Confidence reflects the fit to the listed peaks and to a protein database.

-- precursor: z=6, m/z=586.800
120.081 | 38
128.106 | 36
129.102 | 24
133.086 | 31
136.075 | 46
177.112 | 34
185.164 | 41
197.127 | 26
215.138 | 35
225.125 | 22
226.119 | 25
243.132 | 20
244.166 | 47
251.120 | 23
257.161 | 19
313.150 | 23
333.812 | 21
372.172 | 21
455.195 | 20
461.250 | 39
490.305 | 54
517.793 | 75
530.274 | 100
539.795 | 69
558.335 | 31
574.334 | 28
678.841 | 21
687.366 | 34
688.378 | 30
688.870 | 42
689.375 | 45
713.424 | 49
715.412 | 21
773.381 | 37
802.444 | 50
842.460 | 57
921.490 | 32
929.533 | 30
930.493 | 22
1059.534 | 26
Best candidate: KPGYHAPVALLNDIPQSTEQYDPFAEHRPPK, tentative, 60%; alternatively none of these, tentative, 40%
Peak labels: 244.17 -> y(2) | 539.80 -> y(9)^2 | 678.84 -> y(11)^2 | 921.49 -> b(9) | 461.25 -> b(9)^2 | 517.79 -> b(10)^2 | 574.33 -> b(11)^2 | 688.87 -> b(13)^2 | 129.10 -> y(1)-H2O | 133.09 -> b(3)-H2O^2 | 313.15 -> int. PQS | 120.08 -> F immonium | 136.08 -> Y immonium | 689.38 -> b(13)^2 isotope

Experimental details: The sample under study is from Homo sapiens. Conditions of this sample: strain: HaCaT; material: keratinocyte cell lysate; medium: DMEM with 10% fetal bovine serum. Peptides were generated by digestion with trypsin. Measured on Orbitrap Fusion (HCD).